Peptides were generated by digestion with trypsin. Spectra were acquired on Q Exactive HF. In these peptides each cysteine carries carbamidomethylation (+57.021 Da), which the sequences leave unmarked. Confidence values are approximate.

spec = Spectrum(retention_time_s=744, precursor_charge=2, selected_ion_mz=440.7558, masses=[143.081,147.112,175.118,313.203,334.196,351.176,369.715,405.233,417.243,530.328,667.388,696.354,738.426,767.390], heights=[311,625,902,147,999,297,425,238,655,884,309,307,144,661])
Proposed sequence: AAAHIAAGAK
Probability correct: 99%
PTMs: none; Elemental formula: C38H65N13O11; Calculated monoisotopic mass: 879.4926 Da; Explained intensity: 71%; Bond coverage: 6 of 9; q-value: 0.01; Precursor neutral mass: 879.497 Da
Peak labels: 143.08 (b2+), 147.11 (y1+), 334.20 (y7++), 351.18 (b4+), 369.72 (y8++), 405.23 (y9++), 417.24 (y5+), 530.33 (y6+), 667.39 (y7+), 738.43 (y8+)